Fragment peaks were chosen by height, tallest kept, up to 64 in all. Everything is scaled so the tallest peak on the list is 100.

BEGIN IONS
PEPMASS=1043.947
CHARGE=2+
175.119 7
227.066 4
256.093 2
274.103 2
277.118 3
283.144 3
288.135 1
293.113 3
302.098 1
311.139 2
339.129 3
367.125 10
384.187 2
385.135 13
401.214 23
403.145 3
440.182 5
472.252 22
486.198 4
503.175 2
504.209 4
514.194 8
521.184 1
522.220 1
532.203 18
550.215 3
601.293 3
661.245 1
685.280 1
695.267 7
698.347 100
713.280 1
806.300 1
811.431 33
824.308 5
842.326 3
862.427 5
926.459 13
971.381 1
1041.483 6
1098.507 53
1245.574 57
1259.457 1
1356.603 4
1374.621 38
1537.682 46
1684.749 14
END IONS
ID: EDGTFYEFGDDIPEAPER, probability 0.99
Calculated mass: 2085.8803 Da; Intensity explained: 92%; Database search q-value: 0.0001; Species: Mus musculus; Order not fixed by the main ion series: E1-G3, P16-E17
Ion assignments:
y1: 175.12
y3: 401.21
y4: 472.25
y5: 601.29
y6: 698.35
y7: 811.43
y8: 926.46
y9: 1041.48
y10: 1098.51
y11: 1245.57
y12: 1374.62
y13: 1537.68
y14: 1684.75
b3: 302.10
b4: 403.15
b5: 550.22
b6: 713.28
b7: 842.33
y3-NH3: 384.19
y12-H2O: 1356.60
b2-H2O: 227.07
b4-H2O: 385.14
b5-H2O: 532.20
b6-H2O: 695.27
b7-H2O: 824.31
b8-H2O: 971.38
a3: 274.10
a5: 522.22
a6: 685.28
int(EF): 277.12
int(FY-CO): 283.14
int(YE): 293.11
int(FY): 311.14
int(FYE): 440.18

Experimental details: Species: Mus musculus. Conditions of this sample: material: RNA pull-down eluate from differentiated neuronal cell lysate; extract: desthiobiotinylated RNA affinity purification. For digestion, trypsin was used. The data come from Q Exactive HF. Processing: isotope clusters collapsed and converted to charge 1; other peaks left as measured.